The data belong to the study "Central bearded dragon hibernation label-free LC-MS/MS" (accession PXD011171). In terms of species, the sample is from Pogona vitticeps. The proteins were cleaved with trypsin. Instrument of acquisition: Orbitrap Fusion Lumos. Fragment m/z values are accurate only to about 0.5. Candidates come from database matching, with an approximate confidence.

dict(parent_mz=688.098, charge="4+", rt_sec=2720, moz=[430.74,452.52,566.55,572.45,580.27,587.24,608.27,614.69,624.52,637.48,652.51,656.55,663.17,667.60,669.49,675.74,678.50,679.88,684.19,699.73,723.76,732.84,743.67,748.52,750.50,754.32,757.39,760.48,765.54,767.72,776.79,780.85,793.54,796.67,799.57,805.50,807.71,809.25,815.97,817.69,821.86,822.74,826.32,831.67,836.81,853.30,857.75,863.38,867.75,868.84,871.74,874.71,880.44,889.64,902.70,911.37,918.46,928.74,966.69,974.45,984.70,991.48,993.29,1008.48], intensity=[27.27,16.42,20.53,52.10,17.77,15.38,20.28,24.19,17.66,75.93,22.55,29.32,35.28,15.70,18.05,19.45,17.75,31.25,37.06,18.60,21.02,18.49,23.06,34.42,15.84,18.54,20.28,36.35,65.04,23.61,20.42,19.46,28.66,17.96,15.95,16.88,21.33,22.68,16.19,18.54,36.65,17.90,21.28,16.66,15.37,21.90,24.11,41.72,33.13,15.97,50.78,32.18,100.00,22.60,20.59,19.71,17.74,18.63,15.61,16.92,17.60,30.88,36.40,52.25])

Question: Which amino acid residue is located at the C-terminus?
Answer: R, that is, arginine.

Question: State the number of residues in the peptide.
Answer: Number of residues: 23.

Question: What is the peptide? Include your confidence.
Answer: KPISLLKEC(cam)LKGDC(cam)VQDQGQNYR [0.99]

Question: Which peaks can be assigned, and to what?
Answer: 880.44 y7, 637.48 y5, 765.54 y6, 1008.48 y8, 871.74 b15 2+, 821.86 b14 2+, 993.29 b17 2+, 874.71 y22 3+, 652.51 b6, 580.27 y4

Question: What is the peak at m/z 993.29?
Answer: The signal at m/z 993.29 is annotated b17 2+: the first 17 residues (KPISLLKECLKGDCVQD), charge 2+.

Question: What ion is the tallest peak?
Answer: Identity of m/z 880.44: y7 - the last 7 residues (DQGQNYR), charge 1+.

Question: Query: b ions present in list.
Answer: b6, b14, b15 and b17.